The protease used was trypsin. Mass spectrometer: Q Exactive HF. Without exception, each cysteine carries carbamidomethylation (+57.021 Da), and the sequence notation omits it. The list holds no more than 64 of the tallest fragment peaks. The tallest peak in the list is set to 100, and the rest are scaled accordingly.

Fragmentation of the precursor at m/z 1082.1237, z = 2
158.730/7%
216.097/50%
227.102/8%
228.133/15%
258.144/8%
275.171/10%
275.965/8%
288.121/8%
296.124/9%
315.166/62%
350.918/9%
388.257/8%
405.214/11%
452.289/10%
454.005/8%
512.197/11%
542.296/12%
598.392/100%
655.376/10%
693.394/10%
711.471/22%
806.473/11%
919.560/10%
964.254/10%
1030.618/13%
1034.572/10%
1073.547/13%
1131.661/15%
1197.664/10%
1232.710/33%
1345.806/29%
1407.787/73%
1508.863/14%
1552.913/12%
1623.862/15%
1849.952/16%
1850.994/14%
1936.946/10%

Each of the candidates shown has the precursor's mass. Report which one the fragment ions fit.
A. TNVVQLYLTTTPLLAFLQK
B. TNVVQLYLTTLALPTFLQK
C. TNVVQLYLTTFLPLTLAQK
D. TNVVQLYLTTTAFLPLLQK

Option D. Counting the matched b and y ions gives 11 for A, 11 for B, 10 for C and 13 for D.

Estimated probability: 99%
Peak labels:
275.171: y2
388.257: y3
598.392: y5
711.471: y6
1030.618: y9
1131.661: y10
1232.710: y11
1345.806: y12
1508.863: y13
216.097: b2
315.166: b3
542.296: b5
655.376: b6
258.144: y2-NH3
228.133: VQ internal
405.214: QLY internal
452.289: PLLQ internal